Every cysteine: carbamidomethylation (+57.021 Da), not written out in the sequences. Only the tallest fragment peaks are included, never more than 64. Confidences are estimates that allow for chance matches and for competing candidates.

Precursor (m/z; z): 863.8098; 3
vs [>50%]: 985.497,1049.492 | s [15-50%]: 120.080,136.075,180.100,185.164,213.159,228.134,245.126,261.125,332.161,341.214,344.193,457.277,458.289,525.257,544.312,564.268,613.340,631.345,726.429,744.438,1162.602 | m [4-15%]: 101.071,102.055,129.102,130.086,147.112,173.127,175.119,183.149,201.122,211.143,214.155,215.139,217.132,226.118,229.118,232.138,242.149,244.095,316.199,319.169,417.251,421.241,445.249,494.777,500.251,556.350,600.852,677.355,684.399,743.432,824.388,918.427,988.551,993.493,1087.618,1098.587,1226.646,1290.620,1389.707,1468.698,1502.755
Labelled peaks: y1 = 175.119; y2 = 232.138; y3 = 319.169; y6 = 564.268; y7 = 677.355; y8 = 824.388; y10 = 1049.492; y10++ = 525.257; y11 = 1162.602; y13 = 1389.707; b2 = 261.125; b3 = 332.161; b4 = 445.249; b6 = 631.345; b7 = 744.438; b9 = 988.551; b10 = 1087.618; y5-H2O++ = 245.126; y10-CH4SO = 985.497; y11-CH4SO = 1098.587; y12-CH4SO = 1226.646; b6-H2O = 613.340; b7-H2O = 726.429; a4 = 417.251; int(IS-CO) = 173.127; int(IP-CO) = 183.149; int(VI-CO) = 185.164; int(IS) = 201.122; int(IP) = 211.143; int(VI) = 213.159; int(QL-CO) = 214.155; int(PQ) = 226.118; int(VQ) = 228.134; int(QL) = 242.149; int(IVQ) = 341.214; int(PFV) = 344.193; int(VIPF) = 457.277; int(PFVIV) = 556.350; Imm-Q = 101.071; Imm-F = 120.080
Peptide candidates:
1) IM[Oxidation]AISVIPFVIVQLPQM[Oxidation]LGSTSGR (secure, 99%)
PTMs: oxidation on M2 and oxidation on M17
Chemical formula: C116H197N29O33S2
Precursor error: +0.2 ppm
Explained intensity: 72%
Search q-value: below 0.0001

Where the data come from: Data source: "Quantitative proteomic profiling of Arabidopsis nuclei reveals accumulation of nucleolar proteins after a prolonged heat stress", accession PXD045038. The sample was sourced from Arabidopsis thaliana. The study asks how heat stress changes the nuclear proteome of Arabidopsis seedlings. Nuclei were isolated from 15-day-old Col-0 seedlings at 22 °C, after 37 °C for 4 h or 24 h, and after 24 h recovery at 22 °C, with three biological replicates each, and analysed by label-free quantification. Sample conditions: strain: Col-0; material: seedling nuclei; time: 15-day-old seedlings; medium: MS medium with 1% sucrose; extract: nuclear protein extract. Protease for the digest: trypsin. Instrument of acquisition: Q Exactive Plus.